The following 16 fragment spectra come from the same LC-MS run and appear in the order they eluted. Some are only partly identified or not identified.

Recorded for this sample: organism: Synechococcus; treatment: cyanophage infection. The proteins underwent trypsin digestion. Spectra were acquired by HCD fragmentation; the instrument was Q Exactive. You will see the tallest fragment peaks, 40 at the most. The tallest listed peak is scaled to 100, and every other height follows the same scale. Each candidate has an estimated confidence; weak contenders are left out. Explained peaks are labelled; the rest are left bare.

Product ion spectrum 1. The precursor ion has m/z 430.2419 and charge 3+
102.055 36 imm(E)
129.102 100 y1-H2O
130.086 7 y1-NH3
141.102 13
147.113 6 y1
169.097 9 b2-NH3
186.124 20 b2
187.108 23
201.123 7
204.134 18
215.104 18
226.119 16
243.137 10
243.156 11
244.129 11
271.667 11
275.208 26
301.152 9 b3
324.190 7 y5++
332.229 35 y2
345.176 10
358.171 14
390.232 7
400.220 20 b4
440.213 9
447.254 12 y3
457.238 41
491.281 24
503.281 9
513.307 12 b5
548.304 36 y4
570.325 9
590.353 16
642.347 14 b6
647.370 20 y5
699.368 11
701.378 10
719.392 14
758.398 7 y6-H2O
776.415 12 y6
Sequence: GKDVIEVTDK(cam)K
Confidence in the match: long shot, 20%
Next best: GKDVIEVTD(cam)KK, long shot, 20%; (cam)-GKDVIEVTDKK, long shot, 15%; GKD(cam)VIEVTDKK, long shot, 10%; something else, long shot, 35%
Same sequence; the site is what is uncertain.

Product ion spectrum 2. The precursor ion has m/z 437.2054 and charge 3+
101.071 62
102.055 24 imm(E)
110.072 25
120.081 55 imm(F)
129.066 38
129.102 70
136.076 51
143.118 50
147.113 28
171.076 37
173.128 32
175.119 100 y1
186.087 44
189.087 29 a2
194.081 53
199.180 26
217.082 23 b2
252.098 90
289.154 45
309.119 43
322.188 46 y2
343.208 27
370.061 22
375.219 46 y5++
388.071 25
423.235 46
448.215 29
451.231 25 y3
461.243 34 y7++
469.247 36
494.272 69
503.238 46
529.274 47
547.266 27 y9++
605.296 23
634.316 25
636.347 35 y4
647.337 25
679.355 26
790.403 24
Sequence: TDGDGDIK(cam)EFR
Confidence in the match: likely, 75%
Next best: something else, long shot, 25%

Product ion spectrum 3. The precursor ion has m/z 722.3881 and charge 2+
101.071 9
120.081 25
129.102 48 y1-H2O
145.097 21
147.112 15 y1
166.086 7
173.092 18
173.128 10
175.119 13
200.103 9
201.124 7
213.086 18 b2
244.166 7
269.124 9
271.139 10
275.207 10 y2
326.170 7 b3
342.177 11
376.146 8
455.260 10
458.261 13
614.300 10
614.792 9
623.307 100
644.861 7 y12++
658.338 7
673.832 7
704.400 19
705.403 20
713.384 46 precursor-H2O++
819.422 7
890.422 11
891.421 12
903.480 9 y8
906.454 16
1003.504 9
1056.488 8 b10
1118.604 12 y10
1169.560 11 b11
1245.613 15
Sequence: (+26)-EGISKDEAEALKK
Confidence in the match: likely, 80%
Next best: something else, long shot, 20%

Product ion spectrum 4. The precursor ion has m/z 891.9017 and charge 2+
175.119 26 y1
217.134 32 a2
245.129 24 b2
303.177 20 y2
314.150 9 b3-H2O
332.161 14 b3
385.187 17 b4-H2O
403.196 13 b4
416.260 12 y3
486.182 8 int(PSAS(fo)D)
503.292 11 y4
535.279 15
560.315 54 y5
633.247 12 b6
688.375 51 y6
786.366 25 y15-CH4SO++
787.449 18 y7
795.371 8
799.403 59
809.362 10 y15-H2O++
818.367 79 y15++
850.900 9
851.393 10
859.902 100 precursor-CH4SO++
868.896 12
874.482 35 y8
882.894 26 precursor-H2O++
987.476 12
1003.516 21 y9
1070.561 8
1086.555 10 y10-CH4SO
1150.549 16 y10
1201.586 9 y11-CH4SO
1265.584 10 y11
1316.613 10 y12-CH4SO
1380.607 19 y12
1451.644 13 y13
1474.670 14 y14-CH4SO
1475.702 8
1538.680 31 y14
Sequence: FPSAS(fo)DM(ox)ESVQGSIQR
Confidence in the match: very likely, 90%
Mods: formylation on S5 and oxidation on M7 | Mass error: -0.1 ppm | Bonds covered: 15 of 15 | Residues whose order the peaks leave open: none

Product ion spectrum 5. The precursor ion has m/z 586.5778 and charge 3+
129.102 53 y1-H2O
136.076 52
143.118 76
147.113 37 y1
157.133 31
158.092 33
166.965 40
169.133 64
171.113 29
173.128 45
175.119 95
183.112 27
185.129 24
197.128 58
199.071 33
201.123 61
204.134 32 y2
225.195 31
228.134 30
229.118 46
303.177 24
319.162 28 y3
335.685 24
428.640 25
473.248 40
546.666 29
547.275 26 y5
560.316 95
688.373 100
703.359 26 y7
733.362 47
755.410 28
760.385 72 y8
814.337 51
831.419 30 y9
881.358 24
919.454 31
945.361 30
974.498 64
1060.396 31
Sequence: M(ox)AIDEINAAGGVEVDGK with an iron(III) ion in place of three protons (+52.911 Da); the site is not settled
Confidence in the match: toss-up, 40%
Next best: something else, toss-up, 60%

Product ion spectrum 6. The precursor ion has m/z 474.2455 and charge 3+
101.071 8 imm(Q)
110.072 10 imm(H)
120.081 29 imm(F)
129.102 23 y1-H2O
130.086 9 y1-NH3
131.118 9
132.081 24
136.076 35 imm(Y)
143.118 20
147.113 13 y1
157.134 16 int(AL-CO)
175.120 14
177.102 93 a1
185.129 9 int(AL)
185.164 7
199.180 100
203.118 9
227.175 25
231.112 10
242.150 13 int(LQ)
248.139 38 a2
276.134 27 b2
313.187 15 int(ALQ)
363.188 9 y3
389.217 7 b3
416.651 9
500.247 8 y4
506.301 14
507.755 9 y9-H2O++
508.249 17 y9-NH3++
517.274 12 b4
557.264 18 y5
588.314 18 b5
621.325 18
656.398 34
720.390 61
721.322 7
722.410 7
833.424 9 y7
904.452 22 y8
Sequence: (cam)-FALQALYGHSEK
Confidence in the match: likely, 70%
Next best: something else, long shot, 30%

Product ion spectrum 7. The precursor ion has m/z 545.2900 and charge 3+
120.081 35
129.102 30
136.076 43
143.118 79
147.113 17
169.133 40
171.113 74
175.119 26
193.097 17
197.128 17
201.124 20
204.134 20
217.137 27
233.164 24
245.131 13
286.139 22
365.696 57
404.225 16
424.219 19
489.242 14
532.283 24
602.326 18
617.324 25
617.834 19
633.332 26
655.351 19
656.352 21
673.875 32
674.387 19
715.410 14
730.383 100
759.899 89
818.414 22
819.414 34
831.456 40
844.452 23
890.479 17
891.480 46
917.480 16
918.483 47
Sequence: not identified

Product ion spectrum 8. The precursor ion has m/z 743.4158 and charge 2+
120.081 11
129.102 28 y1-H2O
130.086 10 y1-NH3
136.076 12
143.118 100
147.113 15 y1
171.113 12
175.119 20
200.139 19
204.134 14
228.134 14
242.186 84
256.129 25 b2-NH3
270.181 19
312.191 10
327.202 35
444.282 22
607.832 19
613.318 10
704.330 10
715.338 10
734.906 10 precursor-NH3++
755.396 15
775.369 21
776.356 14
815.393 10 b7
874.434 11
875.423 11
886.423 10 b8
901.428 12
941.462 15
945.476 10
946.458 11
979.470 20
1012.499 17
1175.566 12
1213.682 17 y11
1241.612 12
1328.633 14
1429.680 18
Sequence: SK(cam)DDLQAAIQLVK
Confidence in the match: long shot, 25%
Next best: (cam)-SKDDLQAAIQLVK, long shot, 15%; something else, toss-up, 60%
Same sequence; the site is what is uncertain.

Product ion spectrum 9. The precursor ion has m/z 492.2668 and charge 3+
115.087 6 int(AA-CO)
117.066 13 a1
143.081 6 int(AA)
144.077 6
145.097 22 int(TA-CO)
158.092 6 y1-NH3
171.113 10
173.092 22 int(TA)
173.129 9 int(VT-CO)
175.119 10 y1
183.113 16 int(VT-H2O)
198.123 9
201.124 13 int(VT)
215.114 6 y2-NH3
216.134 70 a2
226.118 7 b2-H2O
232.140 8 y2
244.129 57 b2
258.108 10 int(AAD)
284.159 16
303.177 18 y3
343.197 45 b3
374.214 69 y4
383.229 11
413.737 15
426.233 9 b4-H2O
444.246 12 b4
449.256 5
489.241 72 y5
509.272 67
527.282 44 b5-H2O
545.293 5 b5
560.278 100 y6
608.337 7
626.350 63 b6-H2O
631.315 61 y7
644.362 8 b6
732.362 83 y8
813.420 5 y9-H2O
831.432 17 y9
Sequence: (cam)-SVVTTVVTAADAAGR
Confidence in the match: likely, 75%
Next best: something else, long shot, 25%

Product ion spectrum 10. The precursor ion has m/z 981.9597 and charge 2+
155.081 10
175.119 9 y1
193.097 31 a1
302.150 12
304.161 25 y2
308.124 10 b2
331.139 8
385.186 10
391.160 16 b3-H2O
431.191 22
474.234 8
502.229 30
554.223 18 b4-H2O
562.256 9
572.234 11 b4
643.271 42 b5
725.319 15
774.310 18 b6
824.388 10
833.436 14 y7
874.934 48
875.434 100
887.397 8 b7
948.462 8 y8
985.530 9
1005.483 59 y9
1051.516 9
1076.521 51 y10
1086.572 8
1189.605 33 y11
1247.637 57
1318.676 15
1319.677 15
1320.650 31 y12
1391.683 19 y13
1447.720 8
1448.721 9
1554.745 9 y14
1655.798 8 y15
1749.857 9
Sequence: (cam)-YSTYAMLAGDTSILDER
Confidence in the match: likely, 75%
Next best: something else, long shot, 25%

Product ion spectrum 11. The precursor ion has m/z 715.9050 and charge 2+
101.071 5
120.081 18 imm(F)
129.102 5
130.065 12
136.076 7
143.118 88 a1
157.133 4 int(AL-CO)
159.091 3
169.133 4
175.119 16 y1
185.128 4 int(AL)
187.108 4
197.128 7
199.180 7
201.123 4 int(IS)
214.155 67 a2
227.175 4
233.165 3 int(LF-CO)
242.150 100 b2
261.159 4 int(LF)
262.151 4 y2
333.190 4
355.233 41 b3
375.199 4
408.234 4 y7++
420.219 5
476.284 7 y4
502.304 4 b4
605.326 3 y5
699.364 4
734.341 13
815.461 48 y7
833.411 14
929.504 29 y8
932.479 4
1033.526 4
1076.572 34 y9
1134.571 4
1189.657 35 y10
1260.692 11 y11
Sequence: (cam)-IALFNPIETISR
Confidence in the match: very likely, 85%
Next best: something else, long shot, 15%
Mods: carbamidomethylation on the N-terminus | Mass error: +1.8 ppm | Bonds covered: 9 of 11 | Residues whose order the peaks leave open: P6-I7, T9-I10

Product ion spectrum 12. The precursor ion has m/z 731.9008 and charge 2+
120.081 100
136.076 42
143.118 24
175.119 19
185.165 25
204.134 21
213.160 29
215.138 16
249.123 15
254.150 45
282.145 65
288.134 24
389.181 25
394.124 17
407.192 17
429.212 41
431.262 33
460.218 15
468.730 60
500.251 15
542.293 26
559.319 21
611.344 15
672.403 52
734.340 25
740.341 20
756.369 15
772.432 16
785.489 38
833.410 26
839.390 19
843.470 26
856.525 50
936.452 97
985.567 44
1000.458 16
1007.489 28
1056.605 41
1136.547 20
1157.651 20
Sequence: unknown

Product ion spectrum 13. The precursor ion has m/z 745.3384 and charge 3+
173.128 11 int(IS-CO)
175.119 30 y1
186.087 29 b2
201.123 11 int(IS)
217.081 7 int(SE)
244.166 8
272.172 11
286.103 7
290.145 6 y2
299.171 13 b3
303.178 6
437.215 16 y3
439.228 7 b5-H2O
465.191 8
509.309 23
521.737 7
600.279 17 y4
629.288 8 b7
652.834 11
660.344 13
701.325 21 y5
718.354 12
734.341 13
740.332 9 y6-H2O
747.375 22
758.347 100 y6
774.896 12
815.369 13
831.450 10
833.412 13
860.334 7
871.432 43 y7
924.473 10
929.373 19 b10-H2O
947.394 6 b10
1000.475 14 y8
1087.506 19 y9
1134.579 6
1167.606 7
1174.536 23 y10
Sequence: (cam)-AGISAGDC(cam)ASLSSEIGTYFDR
Confidence in the match: likely, 70%
Next best: something else, long shot, 30%

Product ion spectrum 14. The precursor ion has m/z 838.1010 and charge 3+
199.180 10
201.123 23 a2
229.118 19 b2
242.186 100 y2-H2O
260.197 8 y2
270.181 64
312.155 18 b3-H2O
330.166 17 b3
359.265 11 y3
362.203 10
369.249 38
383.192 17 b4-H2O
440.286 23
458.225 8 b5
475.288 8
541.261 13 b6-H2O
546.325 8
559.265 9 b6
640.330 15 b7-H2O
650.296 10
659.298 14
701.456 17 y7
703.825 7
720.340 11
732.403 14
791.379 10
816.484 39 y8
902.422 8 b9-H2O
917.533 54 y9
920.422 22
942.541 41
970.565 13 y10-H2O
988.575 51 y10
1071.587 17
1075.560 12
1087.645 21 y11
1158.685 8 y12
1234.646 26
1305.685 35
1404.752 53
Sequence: DLTAGTVDFGSSTTAVATN(deam)GATIVLK isolated at M+1
Confidence in the match: very likely, 90%
Mods: deamidation on N19 | Bonds covered: 12 of 25 | Residues whose order the peaks leave open: D1-L2, A4-G5, V7-T14, G20-I23, L25-K26

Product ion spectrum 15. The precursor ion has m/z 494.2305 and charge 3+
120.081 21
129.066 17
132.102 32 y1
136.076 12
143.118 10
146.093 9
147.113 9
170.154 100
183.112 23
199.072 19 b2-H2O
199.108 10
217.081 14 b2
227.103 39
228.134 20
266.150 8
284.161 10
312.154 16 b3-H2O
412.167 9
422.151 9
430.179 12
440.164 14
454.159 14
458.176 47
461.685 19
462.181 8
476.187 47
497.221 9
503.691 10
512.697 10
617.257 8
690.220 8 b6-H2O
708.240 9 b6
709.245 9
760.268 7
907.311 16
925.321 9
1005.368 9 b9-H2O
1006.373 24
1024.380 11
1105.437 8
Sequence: ESIPEVSEVVQVL + an iron(III) ion in place of three protons (+52.911 Da) (site open)
Confidence in the match: toss-up, 40%
Next best: something else, toss-up, 60%

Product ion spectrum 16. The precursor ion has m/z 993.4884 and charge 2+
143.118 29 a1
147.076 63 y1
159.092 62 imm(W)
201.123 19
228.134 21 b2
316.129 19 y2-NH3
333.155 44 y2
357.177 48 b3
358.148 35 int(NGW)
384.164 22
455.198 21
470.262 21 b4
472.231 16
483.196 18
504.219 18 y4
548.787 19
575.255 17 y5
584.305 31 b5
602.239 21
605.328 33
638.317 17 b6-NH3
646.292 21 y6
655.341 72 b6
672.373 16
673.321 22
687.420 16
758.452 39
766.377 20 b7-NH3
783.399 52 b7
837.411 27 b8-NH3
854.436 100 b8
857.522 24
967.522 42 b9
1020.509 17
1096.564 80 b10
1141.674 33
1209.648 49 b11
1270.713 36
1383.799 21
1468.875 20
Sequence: (cam)-LGELNAQALELMAANGWQ
Confidence in the match: toss-up, 60%
Next best: LGE(cam)LNAQALELMAANGWQ, long shot, 5%; something else, long shot, 35%
Same sequence; the site is what is uncertain.